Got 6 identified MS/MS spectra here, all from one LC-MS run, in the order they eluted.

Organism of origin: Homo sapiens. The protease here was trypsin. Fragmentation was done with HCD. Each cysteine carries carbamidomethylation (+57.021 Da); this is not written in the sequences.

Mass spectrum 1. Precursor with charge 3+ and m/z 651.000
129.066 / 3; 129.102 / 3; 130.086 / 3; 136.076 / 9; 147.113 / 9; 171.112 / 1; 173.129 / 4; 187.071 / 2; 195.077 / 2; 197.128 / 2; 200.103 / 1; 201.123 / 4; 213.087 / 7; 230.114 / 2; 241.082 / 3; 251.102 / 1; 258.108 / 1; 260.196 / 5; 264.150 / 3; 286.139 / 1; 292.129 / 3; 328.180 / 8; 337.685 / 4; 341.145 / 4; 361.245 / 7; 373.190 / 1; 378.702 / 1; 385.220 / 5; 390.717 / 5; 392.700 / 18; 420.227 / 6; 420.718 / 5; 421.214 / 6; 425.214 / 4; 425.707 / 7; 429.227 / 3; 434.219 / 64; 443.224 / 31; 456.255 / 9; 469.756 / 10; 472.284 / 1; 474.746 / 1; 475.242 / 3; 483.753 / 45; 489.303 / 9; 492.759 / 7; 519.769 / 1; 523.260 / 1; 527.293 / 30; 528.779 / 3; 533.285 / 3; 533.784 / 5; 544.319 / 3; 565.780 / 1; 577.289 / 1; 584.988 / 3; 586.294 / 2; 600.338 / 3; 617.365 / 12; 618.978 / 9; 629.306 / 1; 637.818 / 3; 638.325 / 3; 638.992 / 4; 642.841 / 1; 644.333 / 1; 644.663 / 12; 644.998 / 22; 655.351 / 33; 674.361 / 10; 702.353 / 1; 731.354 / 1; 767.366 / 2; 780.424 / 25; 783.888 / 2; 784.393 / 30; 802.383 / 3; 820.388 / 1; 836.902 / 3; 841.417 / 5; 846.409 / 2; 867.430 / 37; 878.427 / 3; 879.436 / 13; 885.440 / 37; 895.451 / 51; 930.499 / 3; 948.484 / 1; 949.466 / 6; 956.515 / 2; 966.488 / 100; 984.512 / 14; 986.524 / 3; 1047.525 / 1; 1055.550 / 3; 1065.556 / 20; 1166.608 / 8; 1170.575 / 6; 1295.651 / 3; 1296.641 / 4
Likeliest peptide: RVEAAQETVADYQQTIK isolated at M+1
Match confidence: 0.90
Modified residues: none
Peak identities: y8 966.488, b8-H2O++ 434.219, y7 895.451, y8++ 483.753, b8-H2O 867.430, b8 885.440, b6 655.351, b8++ 443.224, b7 784.393, b5 527.293, y6 780.424, prec-NH3+++ 644.998, y9 1065.556, b7++ 392.700, b9 984.512, y7-NH3 13C 879.436, y5 617.365, prec-H2O+++ 644.663, b4 456.255, y4 489.303, y1 147.113, immonium Y 136.076, y10 1166.608, b6++ 328.180, y3 361.245, b9++ 492.759, b11 1170.575, y8-NH3 949.466, b3 385.220, y2 260.196, y6++ 390.717, y9++ 13C 533.784, internal TV-CO 173.129, internal TV 201.123, internal YQ 292.129, y1-NH3 130.086, b10 1055.550, b6-NH3 638.325, y7-NH3 878.427, b5++ 264.150, b15-H2O++ 836.902, y11 1295.651, y9++ 533.285, y1-H2O 129.102, y5-NH3 600.338, internal QT 230.114, internal AD 187.071, a9 956.515, b7-NH3 767.366, internal AQ 200.103, internal QE 258.108, y8-H2O++ 474.746, internal VA 171.112, y8-H2O 948.484, b13++ 731.354, internal VAD 286.139, b10-NH3++ 519.769

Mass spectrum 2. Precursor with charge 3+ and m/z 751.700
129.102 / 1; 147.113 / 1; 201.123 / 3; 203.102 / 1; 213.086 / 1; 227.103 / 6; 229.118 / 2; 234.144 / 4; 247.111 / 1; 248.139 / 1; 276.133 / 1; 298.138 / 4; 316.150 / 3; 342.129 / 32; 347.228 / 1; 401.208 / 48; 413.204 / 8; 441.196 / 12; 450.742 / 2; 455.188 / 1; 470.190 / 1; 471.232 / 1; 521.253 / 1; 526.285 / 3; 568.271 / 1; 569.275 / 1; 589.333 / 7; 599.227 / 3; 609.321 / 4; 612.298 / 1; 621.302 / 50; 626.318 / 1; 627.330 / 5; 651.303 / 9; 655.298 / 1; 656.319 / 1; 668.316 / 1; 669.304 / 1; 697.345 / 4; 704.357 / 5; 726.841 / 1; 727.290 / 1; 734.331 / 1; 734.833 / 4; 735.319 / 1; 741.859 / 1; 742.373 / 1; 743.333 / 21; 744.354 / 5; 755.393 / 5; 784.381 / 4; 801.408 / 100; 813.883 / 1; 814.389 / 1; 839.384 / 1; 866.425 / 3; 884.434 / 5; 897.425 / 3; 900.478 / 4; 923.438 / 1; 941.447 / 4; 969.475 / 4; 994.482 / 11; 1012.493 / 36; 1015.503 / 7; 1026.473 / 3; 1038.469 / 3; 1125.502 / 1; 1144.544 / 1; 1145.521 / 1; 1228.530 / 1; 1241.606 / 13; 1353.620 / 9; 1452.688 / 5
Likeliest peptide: EVSPLTQEGAPEDVPDGGQISK
Match confidence: 0.99
Modified residues: none
Peak identities: y8 801.408, y12++ 621.302, y8++ 401.208, b10 1012.493, internal PED 342.129, y12 1241.606, internal PEDV 441.196, b10-H2O 994.482, b13 1353.620, b4 413.204, y10 1015.503, y6 589.333, internal PE 227.103, b7 755.393, b14 1452.688, b6 627.330, b8 884.434, y7 704.357, y19++ 969.475, b9 941.447, y9 900.478, y2 234.144, b6-H2O 609.321, b3-H2O 298.138, y8-NH3 784.381, a2 201.123, b3 316.150, b5 526.285, b8-H2O 866.425, b2 229.118, y9++ 450.742, y12-H2O++ 612.298, y16++ 13C 814.389, b9-H2O 923.438, y1-H2O 129.102, y16++ 813.883, y11 1144.544, internal PDGGQ 455.188, internal PLTQEG 626.318, internal PDGGQI 568.271, internal PD 213.086, y1 147.113, y3 347.228

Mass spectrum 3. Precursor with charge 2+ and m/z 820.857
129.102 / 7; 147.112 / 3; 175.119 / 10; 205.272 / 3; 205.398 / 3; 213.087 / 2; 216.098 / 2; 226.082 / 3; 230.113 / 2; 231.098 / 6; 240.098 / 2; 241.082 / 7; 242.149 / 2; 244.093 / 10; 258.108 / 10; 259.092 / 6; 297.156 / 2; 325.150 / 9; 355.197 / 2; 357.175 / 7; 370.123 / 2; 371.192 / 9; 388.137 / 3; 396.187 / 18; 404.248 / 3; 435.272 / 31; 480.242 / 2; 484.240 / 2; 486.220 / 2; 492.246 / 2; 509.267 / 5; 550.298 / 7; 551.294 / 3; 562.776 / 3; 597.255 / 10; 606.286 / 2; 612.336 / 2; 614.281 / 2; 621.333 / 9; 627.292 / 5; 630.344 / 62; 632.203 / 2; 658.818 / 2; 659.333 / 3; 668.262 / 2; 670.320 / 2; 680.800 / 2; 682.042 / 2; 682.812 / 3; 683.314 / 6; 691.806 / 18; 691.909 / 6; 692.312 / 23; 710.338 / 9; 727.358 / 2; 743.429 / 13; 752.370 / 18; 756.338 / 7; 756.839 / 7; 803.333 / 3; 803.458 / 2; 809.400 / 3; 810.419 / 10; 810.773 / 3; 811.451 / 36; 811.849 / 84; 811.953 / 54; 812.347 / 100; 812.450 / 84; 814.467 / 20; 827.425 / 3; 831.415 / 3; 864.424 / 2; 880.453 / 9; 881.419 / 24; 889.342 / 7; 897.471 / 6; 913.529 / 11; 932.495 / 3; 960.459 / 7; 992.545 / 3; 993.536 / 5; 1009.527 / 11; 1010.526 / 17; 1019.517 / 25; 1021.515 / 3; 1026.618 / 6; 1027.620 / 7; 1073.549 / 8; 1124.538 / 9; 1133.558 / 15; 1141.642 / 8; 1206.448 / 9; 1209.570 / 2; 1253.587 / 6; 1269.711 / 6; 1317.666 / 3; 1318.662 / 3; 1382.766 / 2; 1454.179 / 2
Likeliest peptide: EQ[Deamidated]EEDKEMADFLR
Match confidence: 0.99
Modified residues: deamidation on Q2
Peak identities: prec-NH3++ 812.347, prec-H2O++ 811.849, y3 435.272, y7 881.419, y11++ 13C 692.312, y11++ 691.806, y6 752.370, y8 1009.527, y1 175.119, y9 1124.538, b10 1206.448, y5 621.333, b2-H2O 241.082, y12++ 13C 756.839, y4 550.298, b7 889.342, y12++ 756.338, y11-NH3++ 683.314, y10 1253.587, b2 259.092, a2 231.098, y10++ 627.292, y9++ 562.776, b3 388.137, y11-H2O++ 682.812, b5 632.203, b3-H2O 370.123, b11-H2O++ 668.262

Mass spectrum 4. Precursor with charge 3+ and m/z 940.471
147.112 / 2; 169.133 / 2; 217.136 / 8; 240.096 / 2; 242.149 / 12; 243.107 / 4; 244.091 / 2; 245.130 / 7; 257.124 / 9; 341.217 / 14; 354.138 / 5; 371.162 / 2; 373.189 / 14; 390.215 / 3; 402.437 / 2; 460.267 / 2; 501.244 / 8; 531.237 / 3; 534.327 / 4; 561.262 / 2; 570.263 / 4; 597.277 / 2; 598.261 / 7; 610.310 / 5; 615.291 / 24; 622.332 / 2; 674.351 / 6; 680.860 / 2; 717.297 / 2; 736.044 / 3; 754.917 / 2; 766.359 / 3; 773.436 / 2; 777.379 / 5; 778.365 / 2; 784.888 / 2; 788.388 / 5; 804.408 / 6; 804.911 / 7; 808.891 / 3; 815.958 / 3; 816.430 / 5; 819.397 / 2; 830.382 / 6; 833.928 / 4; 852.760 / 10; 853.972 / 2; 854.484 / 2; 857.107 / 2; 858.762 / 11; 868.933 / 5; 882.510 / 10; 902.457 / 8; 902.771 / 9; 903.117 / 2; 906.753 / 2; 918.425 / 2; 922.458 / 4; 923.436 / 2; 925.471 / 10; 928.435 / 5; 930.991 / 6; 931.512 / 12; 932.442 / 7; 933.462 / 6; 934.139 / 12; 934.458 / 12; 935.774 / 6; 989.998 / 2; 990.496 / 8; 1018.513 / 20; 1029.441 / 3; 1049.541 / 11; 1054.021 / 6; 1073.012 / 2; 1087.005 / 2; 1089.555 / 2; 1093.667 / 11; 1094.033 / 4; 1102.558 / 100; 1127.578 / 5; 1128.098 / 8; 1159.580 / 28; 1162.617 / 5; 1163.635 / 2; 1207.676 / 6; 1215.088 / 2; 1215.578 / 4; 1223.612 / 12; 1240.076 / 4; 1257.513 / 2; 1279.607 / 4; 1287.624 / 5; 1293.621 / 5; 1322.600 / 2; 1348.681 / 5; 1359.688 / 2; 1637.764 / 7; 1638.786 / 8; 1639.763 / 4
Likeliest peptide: LMQQNPAGELEGFQAQGHPPSLFPPK isolated at M+1
Match confidence: 0.90
Modified residues: none
Peak identities: y21++ 1102.558, y22++ 1159.580, b5 615.291, y19++ 1018.513, y3 341.217, b3 373.189, y23++ 1223.612, prec-NH3+++ 934.458, prec-H2O+++ 934.139, y24+++ 858.762, y17++ 925.471, y8 882.510, internal QQ 257.124, y18++ 13C 990.496, b4 501.244, a2 217.136, b2 245.130, y15++ 13C 804.911, b5-NH3 598.261, y15++ 804.408, y20++ 1054.021, y24++ 1287.624, y16++ 868.933, internal QN 243.107, y21-NH3++ 1094.033, b24-NH3++ 1279.607, b7-NH3 766.359, y1 147.112, y18++ 989.998, y23-NH3++ 1215.088, internal QQN 371.162, b5-H2O 597.277

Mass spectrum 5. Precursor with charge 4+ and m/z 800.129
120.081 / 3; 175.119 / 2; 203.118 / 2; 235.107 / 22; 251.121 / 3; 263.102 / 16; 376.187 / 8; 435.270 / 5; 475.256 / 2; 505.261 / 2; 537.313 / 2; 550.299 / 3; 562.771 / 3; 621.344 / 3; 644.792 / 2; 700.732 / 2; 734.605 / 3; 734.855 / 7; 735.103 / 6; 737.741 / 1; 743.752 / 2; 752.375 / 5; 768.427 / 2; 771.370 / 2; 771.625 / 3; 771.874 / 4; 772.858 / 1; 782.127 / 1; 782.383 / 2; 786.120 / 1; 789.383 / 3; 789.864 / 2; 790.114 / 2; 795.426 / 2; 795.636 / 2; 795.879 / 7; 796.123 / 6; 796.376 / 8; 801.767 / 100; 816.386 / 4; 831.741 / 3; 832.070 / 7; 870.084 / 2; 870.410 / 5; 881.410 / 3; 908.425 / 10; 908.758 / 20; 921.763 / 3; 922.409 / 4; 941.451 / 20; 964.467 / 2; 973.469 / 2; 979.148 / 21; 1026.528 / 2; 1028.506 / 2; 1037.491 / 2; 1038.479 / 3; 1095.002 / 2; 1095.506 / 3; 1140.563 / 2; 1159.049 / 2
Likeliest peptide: DFLVDDAEVERLREQEEDKEMADFLR
Match confidence: 0.99
Modified residues: none
Peak identities: a2 235.107, y24+++ 979.148, y23+++ 941.451, y22+++ 13C 908.758, b2 263.102, y22+++ 908.425, prec-NH3++++ 13C2 796.376, b3 376.187, prec-NH3++++ 795.879, y24++++ 13C 734.855, y20+++ 13C 832.070, prec-NH3++++ 13C 796.123, y24++++ 13C2 735.103, y3 435.270, y6 752.375, y24++++ 734.605, y9++ 562.771, y5 621.344, b23+++ 921.763, y20+++ 831.741, y7 881.410, immonium F 120.081, b18++ 13C 1095.506, y4 550.299, y21+++ 870.084, b19++ 1159.049, prec-H2O++++ 795.636, y8++ 505.261, b4 475.256, y1 175.119, b17++ 1037.491, b16-NH3++ 964.467, b18++ 1095.002

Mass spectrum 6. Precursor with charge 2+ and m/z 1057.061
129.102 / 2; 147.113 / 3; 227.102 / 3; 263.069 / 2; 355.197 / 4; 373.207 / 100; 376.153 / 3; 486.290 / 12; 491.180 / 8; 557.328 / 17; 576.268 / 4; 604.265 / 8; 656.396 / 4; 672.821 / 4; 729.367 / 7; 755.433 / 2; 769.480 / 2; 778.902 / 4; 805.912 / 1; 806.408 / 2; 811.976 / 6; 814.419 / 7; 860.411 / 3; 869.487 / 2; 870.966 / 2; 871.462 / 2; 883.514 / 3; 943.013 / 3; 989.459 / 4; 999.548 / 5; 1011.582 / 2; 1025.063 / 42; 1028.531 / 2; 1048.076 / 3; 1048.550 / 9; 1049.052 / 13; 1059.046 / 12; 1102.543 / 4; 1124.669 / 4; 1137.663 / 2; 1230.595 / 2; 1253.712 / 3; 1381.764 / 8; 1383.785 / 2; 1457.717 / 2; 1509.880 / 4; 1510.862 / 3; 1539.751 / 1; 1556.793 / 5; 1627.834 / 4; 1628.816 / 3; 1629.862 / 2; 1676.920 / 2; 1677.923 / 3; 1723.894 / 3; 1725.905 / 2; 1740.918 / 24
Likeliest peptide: DIM[Oxidation]DLKQELQNLVAIPEK
Match confidence: 0.99
Modified residues: oxidation on M3
Peak identities: y3 373.207, prec-CH4SO++ 1025.063, b15 1740.918, y5 557.328, prec-NH3++ 13C 1049.052, y4 486.290, prec-NH3++ 1048.550, b5 604.265, y12 1381.764, b4 491.180, b14++ 814.419, b12++ 729.367, y14++ 811.976, y17++ 999.548, b13 1556.793, y6 656.396, b11++ 672.821, b13++ 778.902, b14 1627.834, b8 989.459, a5 576.268, y3-H2O 355.197, y10 1124.669, b9 1102.543, internal PE 227.102, y11 1253.712, b15-NH3 1723.894, b7 860.411, b3 376.153, b15-CH4SO 13C 1677.923, y1 147.113, y16++ 943.013, y9 1011.582, b15-CH4SO 1676.920, b15++ 13C 871.462, b10 1230.595, y13++ 755.433, internal M[Oxidation]D 263.069, y7 769.480, y1-H2O 129.102, b14-NH3++ 13C 806.408, b12 1457.717, y15++ 869.487, b15++ 870.966, b14-NH3++ 805.912